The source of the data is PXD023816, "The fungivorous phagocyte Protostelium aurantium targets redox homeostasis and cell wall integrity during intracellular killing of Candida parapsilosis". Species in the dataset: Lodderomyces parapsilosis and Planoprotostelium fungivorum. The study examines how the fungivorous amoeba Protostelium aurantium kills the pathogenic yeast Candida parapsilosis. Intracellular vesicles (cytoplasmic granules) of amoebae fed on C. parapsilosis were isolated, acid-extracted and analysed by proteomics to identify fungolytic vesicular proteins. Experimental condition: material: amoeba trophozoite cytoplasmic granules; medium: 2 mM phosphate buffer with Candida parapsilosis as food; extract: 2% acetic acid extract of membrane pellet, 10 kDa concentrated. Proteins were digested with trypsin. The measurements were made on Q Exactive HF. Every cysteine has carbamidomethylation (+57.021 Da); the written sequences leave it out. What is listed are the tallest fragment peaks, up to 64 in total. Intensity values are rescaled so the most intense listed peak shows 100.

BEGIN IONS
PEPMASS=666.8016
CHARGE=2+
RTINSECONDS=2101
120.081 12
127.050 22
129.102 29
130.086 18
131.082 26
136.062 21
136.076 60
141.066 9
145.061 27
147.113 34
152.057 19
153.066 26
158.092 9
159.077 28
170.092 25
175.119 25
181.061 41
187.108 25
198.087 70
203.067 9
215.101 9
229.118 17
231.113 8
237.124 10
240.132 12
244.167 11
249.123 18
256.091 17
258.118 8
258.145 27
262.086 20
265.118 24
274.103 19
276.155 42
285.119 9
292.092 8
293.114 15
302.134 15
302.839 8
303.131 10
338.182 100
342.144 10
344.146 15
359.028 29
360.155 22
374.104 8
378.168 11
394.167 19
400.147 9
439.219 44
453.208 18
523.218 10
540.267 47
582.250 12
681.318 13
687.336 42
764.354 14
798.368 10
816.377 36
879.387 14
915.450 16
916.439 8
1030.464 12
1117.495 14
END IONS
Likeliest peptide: GSASDVEFTYEK (firm, 99%)
Precursor mass error: +0.4 ppm
Intensity explained: 65%
Cleavages seen: 10 of 11
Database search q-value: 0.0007
Species: Planoprotostelium fungivorum
Order not shown by the fragments: G1-S2
Identified fragments:
| m/z | ion |
|---|---|
| 198.09 | b3-H2O |
| 136.08 | imm. Y |
| 540.27 | y4 |
| 439.22 | y3 |
| 687.34 | y5 |
| 276.16 | y2 |
| 816.38 | y6 |
| 147.11 | y1 |
| 129.10 | y1-H2O |
| 159.08 | SA internal |
| 258.15 | y2-H2O |
| 145.06 | b2 |
| 131.08 | SA-CO internal |
| 187.11 | DV-CO internal |
| 265.12 | TY internal |
| 360.16 | EFT-H2O internal |
| 127.05 | b2-H2O |
| 274.10 | ASD internal |
| 249.12 | FT internal |
| 130.09 | y1-NH3 |
| 229.12 | VE internal |
| 256.09 | ASD-H2O internal |
| 915.45 | y7 |
| 344.15 | DVE internal |
| 302.13 | SDV internal |
| 293.11 | YE internal |
| 1117.50 | y9 |
| 120.08 | imm. F |
| 1030.46 | y8 |
| 378.17 | EFT internal |
| 798.37 | y6-H2O |
| 237.12 | TY-CO internal |
| 303.13 | b4 |
| 141.07 | SA-H2O internal |
| 215.10 | DV internal |
| 400.15 | b5-H2O |
| 285.12 | b4-H2O |
| 203.07 | SD internal |
| 231.11 | FT-H2O internal |